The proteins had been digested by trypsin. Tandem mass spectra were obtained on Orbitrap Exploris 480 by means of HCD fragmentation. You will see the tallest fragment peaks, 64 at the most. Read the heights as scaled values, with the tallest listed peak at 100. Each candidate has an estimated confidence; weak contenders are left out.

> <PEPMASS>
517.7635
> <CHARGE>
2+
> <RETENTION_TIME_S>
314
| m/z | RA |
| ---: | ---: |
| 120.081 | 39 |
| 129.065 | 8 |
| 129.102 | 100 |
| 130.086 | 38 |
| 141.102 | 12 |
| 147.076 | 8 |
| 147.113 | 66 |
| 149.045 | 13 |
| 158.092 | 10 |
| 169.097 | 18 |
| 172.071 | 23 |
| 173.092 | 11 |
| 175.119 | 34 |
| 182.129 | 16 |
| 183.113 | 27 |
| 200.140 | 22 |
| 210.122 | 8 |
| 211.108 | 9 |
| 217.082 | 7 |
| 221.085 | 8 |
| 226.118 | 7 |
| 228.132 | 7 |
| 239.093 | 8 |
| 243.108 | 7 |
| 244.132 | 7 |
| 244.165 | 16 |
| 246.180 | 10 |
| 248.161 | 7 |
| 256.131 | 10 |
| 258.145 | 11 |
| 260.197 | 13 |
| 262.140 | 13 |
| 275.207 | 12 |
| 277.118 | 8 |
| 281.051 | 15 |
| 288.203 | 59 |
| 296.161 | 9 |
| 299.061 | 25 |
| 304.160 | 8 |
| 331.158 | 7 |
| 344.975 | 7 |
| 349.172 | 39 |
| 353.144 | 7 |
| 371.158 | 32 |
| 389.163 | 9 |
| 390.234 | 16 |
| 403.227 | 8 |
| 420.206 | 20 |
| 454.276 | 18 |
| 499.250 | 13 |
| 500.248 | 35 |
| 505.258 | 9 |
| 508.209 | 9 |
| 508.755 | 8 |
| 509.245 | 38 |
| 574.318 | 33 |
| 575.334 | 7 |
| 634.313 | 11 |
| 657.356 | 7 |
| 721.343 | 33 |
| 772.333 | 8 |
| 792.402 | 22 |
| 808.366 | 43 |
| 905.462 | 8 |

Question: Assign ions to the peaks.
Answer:
mz,ion
147.113,y1
275.207,y2
390.234,y3
574.318,y5
721.343,y6
905.462,y8
129.102,y1-H2O
130.086,y1-NH3
657.356,y6-CH4SO
296.161,b3-H2O
173.092,a2
508.755,prec-H2O²⁺
509.245,prec-NH3²⁺
331.158,SDK internal

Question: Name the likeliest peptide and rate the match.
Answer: EAIM[+15.9949]PSDKK (99%)

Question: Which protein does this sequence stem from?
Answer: Protein MANNAN SYNTHESIS-RELATED 2 (MSR2, Q0WPA5), residues 332 to 340; it is shared, with other genes numbering 2.

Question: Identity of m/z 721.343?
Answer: m/z 721.343 is y6: the last 6 residues (MPSDKK), charge 1+.

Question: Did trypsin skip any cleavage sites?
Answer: Cleavage did not occur after K8; the total is 1.

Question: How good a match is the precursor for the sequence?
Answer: We calculate m/z 517.7630, so the error is +1.0 ppm.